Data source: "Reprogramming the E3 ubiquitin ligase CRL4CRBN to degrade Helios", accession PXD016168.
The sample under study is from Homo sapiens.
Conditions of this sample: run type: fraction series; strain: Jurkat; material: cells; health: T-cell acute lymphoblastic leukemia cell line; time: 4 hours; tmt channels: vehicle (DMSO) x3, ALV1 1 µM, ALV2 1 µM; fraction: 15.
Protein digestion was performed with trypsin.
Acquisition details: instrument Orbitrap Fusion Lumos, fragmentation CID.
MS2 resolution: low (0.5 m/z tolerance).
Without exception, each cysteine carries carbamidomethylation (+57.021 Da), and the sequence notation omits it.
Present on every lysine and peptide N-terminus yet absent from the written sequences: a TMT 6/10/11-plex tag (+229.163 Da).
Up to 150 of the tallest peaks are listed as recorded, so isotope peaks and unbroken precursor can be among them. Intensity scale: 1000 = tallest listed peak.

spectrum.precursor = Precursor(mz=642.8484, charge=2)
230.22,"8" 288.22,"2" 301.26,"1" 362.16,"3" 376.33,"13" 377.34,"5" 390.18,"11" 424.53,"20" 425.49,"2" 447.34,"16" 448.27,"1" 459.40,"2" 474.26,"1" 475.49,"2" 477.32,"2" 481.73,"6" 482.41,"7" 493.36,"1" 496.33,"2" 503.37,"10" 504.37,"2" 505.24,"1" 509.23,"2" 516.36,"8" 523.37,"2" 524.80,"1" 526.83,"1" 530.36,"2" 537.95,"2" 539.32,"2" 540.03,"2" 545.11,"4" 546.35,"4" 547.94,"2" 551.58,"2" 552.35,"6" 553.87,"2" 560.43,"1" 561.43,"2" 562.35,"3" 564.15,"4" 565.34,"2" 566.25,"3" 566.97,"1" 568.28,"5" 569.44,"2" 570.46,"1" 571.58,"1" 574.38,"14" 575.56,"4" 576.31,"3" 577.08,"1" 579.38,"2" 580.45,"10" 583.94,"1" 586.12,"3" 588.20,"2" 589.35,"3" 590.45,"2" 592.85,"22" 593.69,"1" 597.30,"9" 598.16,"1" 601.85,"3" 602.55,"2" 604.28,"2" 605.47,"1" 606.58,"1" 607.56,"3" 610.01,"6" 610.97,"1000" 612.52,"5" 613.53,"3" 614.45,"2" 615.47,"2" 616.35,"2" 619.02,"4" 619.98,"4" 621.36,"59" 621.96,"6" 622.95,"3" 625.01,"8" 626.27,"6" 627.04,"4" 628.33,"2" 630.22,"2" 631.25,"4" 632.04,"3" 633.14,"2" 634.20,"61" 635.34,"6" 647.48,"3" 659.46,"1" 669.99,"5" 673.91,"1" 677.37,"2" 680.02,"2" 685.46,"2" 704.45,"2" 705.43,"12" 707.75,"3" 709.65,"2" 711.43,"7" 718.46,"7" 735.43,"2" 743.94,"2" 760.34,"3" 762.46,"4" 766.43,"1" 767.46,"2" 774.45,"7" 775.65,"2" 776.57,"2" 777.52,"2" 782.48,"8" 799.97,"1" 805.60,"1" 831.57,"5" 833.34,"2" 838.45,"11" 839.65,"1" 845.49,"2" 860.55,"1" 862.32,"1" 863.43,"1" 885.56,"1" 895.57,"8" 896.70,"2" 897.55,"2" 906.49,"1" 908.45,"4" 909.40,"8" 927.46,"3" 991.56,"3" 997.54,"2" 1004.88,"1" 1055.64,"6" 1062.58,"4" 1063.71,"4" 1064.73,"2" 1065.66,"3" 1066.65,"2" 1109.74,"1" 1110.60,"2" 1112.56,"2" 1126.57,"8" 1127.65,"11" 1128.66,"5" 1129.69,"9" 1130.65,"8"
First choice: CLAMGM[Oxidation]K, probability 75%; else CLAM[Oxidation]GMK, probability 15%
Taxon: Homo sapiens; Measured neutral mass: 1283.682 Da
Fragment ions, assuming the first: no assignments